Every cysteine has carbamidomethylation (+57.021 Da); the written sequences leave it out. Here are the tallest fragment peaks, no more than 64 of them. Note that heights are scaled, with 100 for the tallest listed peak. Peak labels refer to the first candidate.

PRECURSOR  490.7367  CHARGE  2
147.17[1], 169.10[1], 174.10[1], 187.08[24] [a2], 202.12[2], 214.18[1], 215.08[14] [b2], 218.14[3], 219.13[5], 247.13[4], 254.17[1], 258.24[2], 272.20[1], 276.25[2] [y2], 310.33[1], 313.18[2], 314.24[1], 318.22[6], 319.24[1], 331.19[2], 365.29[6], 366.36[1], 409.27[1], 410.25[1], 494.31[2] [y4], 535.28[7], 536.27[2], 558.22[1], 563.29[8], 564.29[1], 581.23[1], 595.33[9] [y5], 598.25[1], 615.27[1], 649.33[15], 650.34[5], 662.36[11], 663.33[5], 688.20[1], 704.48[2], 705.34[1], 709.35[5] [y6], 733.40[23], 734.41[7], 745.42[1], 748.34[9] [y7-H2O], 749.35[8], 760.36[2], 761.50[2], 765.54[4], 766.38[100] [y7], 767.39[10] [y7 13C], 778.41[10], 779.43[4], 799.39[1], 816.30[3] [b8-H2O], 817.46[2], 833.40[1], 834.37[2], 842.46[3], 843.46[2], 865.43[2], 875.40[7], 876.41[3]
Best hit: DVGNTAFEK (prob. 0.99)
Modified residues: none
Chemical formula: C42H65N11O16
Calculated mass: 979.4611 Da
Precursor error: -2.3 ppm
Matched intensity: 48%
Bond coverage: 5 of 8
Protein: PorV/PorQ family protein (B9G79_03675, A0A1Z3N5H8)
Taxon: Bdellovibrio bacteriovorus
Precursor neutral mass: 979.459 Da
Order not fixed by the main ion series: D1-V2, A6-F7, E8-K9

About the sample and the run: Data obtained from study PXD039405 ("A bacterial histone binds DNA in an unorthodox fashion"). Sample details: organism: Bdellovibrio bacteriovorus; material: cells; extract: sucrose gradient top fraction (soluble cytosolic proteins); method: LTQ Orbitrap Velos, CID, 120 min stepped gradient. The sample was digested using trypsin. The data were collected using CID fragmentation. Fragment m/z values are accurate only to about 0.5.